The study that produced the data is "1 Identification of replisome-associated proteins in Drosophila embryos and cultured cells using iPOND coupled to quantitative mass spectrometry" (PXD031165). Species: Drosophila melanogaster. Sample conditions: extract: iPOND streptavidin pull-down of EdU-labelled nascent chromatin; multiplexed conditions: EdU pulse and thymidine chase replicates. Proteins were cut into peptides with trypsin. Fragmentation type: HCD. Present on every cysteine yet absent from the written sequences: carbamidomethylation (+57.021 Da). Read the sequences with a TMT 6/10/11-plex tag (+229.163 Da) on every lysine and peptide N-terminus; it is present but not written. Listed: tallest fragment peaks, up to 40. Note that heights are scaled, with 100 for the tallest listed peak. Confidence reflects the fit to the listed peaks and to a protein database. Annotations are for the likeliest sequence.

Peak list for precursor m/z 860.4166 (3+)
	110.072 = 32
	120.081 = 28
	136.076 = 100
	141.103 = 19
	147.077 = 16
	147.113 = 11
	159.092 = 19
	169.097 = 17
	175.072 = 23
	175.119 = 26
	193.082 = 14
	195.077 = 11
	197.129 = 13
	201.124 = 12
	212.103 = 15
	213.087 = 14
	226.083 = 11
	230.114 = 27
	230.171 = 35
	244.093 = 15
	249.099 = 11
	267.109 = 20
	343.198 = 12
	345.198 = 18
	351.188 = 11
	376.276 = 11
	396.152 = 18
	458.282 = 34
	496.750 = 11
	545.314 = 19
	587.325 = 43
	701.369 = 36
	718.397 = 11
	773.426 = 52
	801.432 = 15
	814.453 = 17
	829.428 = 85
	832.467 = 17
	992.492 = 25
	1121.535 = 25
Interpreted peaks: y2 +SS at 193.082, b1 +D at 345.198, b2 +I at 458.282, b3 +E at 587.325, b4 +N at 701.369, b5 +Q at 829.428, b6 +Y at 992.492, b7 +E at 1121.535, y2-H2O at 175.072, a5 at 801.432, int(TQ-H2O) at 212.103, int(EN-H2O) at 226.083, int(TQ) at 230.114, int(EN) at 244.093, int(EH-H2O) at 249.099, int(EH) at 267.109, int(TQI) at 343.198, int(EHE) at 396.152, Imm-H at 110.072, Imm-Y at 136.076, whole tag at 230.171
Suggested sequence: DIENQYETQITQIEHEVSSS
Estimated confidence: 90%
Theoretical neutral mass: 2578.2238 Da; Precursor mass error: +1.6 ppm; Matched intensity: 65%; Cleavages seen: 8 of 19; Neutral mass: 2578.228 Da; Termini: one end was not made by the enzyme